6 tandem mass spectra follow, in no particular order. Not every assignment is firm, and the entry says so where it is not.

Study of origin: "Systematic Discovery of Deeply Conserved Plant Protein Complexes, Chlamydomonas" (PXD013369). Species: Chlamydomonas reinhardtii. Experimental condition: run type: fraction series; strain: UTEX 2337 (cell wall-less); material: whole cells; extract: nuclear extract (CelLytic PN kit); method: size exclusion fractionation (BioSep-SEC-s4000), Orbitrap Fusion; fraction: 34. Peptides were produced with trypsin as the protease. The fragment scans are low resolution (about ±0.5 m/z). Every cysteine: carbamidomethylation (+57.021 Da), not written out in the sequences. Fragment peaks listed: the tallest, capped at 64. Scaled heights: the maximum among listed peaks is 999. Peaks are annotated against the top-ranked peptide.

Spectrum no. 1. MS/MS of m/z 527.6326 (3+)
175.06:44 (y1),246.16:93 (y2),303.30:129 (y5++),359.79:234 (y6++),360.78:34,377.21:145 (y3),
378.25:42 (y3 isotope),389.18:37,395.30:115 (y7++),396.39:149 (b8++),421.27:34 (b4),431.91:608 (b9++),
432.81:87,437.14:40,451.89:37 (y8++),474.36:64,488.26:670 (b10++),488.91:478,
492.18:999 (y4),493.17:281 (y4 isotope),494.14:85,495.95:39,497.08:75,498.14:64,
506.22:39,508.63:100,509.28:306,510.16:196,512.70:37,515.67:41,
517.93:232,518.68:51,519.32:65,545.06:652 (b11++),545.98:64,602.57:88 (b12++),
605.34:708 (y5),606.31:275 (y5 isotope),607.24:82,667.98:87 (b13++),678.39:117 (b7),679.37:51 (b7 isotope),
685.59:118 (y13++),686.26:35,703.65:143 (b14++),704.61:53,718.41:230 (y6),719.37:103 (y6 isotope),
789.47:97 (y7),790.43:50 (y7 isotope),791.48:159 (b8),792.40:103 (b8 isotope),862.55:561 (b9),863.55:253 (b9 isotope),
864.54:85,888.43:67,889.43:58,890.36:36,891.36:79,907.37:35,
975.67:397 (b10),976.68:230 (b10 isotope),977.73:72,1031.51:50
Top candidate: LPPLGEALALLDMAR picked at isotope +1, probability 99%
Bonds covered: 10 of 14; Protein: Uncharacterized protein (CHLRE_16g695050v5, A0A2K3CS97)

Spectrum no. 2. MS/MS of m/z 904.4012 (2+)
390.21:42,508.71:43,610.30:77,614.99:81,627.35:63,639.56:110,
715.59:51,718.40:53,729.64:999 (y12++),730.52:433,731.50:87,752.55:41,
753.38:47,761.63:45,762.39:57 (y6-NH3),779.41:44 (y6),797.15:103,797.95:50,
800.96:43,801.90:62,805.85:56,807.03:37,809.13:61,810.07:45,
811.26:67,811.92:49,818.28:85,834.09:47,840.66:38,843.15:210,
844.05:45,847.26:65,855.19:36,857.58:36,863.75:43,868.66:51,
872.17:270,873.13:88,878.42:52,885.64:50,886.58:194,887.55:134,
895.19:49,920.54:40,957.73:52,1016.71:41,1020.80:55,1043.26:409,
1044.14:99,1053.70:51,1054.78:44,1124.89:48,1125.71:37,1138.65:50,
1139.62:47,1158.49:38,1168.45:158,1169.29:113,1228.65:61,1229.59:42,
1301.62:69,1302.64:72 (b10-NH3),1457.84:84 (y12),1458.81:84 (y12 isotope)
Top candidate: WYGVYTEEQYNAQR picked at isotope +1, probability 25%

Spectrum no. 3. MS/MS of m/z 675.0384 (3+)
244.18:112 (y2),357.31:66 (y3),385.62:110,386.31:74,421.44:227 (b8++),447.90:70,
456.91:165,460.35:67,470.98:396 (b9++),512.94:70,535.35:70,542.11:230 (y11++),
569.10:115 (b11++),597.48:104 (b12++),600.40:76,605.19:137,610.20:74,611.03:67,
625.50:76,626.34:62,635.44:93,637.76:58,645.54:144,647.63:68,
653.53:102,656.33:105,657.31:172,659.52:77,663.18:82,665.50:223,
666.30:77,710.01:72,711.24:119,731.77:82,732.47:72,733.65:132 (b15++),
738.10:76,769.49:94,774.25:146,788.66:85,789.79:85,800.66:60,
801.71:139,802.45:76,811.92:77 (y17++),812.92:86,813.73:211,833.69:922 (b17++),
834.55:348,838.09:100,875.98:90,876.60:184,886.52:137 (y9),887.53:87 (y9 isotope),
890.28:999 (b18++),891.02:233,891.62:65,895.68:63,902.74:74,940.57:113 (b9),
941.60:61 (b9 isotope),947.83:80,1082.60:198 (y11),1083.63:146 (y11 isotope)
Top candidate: RRSGLAEAVPVGGSQAELPK picked at isotope +1, probability 99%
Bonds covered: 8 of 19; Protein: Uncharacterized protein (CHLRE_09g396800v5, A0A2K3DD56)

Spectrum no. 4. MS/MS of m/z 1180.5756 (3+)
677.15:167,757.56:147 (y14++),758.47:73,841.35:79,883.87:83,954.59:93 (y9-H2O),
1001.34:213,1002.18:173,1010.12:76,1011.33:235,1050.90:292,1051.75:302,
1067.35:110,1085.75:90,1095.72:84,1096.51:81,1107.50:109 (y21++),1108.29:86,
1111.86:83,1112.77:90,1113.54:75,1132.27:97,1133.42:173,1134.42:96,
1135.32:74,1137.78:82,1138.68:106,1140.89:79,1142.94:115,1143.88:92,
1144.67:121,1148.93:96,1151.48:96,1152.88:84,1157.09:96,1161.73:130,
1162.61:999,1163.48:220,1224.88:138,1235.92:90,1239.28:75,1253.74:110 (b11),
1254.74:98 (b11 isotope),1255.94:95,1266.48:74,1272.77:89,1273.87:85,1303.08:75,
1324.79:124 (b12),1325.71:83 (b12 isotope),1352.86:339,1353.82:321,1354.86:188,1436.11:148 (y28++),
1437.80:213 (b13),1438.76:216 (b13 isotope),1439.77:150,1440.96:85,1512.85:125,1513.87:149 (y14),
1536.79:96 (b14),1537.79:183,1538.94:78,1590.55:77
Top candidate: EIYFDPSQTTAAIVTCGGLCPGLNDVVQGLVN[Deamidated]K picked at isotope +2, probability 45% / EIYFDPSQTTAAIVTCGGLCPGLN[Deamidated]DVVQGLVNK picked at isotope +2, probability 25% / EIYFDPSQTTAAIVTCGGLCPGLNDVVQ[Deamidated]GLVNK picked at isotope +2, probability 10% / EIYFDPSQTTAAIVTCGGLCPGLNDVVQGLVNK picked at isotope +3, probability 5%
Deamidation and a 13C precursor both add about 1 Da.
Protein: Phosphofructokinase domain-containing protein (CHLRE_12g553250v5, A8IYM0)

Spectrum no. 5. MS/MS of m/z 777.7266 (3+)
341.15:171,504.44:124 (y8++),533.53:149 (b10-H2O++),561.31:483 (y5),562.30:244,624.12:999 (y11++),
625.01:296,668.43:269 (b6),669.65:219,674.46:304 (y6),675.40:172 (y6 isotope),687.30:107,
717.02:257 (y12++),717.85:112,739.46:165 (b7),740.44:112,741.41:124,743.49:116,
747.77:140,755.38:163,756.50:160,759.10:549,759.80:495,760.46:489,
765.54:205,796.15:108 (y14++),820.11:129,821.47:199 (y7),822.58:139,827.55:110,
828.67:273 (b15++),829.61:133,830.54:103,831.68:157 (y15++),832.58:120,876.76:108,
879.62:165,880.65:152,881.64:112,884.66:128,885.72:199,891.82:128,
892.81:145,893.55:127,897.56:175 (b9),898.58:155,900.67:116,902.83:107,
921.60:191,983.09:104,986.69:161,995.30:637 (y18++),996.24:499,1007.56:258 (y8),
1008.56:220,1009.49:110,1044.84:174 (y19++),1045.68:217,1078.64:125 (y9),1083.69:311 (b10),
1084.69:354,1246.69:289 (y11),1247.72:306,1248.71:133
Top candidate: LQVPMVAGTWPAAWM[Oxidation]LPTTDK picked at isotope +2, probability 99%
Bonds covered: 11 of 20; Protein: GH16 domain-containing protein (CHLRE_02g115950v5, A0A2K3E3A1)

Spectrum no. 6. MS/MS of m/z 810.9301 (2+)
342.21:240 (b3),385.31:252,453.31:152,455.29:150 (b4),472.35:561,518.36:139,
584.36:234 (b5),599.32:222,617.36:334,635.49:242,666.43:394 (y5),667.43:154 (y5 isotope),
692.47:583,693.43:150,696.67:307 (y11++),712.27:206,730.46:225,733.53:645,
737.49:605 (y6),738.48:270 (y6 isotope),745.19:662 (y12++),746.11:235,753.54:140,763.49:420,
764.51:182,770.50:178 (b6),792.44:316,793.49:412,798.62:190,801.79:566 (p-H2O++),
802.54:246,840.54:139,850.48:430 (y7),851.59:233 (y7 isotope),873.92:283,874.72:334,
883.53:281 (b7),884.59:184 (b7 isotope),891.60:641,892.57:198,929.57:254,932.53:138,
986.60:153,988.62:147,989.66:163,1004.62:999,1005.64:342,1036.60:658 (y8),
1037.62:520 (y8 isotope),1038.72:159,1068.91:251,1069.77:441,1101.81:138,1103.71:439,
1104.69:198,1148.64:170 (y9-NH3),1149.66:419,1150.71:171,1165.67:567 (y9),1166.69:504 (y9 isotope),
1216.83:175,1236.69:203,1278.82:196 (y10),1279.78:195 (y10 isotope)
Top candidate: MPLLEWLANNYKK picked at isotope +1, probability 99%
Bonds covered: 8 of 12; Protein: Eukaryotic release factor 1 (CHLRE_13g587050v5, Q8VZZ5)